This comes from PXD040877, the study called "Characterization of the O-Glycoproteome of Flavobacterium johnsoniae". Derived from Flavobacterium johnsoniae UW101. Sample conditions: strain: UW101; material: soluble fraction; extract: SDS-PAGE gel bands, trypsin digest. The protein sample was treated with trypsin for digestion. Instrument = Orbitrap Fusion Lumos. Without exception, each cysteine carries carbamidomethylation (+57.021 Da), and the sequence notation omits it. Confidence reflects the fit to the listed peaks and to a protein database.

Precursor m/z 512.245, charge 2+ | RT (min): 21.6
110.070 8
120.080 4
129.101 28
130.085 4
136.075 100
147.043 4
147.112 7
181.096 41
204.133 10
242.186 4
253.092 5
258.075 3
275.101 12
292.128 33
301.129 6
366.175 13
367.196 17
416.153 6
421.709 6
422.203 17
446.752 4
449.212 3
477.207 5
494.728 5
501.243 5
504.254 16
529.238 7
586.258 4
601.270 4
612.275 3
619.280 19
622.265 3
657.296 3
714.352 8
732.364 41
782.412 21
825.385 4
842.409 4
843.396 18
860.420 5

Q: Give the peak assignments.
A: 110.070 immonium H, 129.101 y1-H2O, 130.085 y1-NH3, 136.075 immonium Y, 147.112 y1, 204.133 y2, 253.092 internal DH, 275.101 b2-NH3, 292.128 b2, 301.129 internal HY, 366.175 internal IDH, 367.196 y3, 416.153 internal DHY, 421.709 y7-H2O^2, 422.203 y7-NH3^2, 504.254 y4, 529.238 internal IDHY, 601.270 y5-H2O, 619.280 y5, 657.296 b5, 714.352 y6-H2O, 732.364 y6, 842.409 y7-H2O, 843.396 y7-NH3, 860.420 y7

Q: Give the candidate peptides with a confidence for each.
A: YQIDHYGK - 0.99

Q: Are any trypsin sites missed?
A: No.

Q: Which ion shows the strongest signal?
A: The ion immonium Y accounts for m/z 136.075: the immonium ion of tyrosine.

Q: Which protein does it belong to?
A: Candidate alpha,alpha-trehalase Glycoside hydrolase family 37 (Fjoh_1262, A5FKH1), residues 227 to 234.